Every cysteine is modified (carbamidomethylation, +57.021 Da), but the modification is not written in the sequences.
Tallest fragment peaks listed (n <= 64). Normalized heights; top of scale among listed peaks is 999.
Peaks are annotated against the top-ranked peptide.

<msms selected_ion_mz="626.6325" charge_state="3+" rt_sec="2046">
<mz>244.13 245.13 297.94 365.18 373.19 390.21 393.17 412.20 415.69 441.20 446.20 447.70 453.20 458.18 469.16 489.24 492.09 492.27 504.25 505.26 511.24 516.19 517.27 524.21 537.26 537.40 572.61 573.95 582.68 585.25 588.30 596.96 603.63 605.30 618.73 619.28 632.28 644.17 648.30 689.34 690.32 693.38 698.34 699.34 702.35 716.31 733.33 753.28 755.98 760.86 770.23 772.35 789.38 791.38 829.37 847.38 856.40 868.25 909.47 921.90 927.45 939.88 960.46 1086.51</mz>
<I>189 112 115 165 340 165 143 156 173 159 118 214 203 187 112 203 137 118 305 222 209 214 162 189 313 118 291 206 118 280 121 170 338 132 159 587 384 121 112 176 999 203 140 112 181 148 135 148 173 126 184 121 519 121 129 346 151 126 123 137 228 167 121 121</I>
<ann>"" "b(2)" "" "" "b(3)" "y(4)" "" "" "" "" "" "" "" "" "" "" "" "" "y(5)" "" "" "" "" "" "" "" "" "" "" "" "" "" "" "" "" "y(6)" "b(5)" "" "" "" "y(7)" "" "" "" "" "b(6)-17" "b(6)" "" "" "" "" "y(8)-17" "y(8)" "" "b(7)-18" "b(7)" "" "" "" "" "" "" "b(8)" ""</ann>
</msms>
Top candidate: MIQMQTNLEVADNSGAR 99%
Molecular formula: C75H128N24O28S2 | Theoretical neutral mass: 1876.8771 Da | Precursor error: -0.8 ppm | Explained intensity: 34% | Protein: Large ribosomal subunit protein uL14 (rplN, B8H4E4) | Protein positions: 1-17 | Protein's organism: Caulobacter vibrioides | Precursor neutral mass: 1876.876 Da

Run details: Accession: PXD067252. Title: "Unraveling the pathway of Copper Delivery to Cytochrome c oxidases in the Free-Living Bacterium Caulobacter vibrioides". Taxon: Caulobacter vibrioides NA1000. The proteins had been digested by trypsin. The experiment used timsTOF Pro as its mass spectrometer.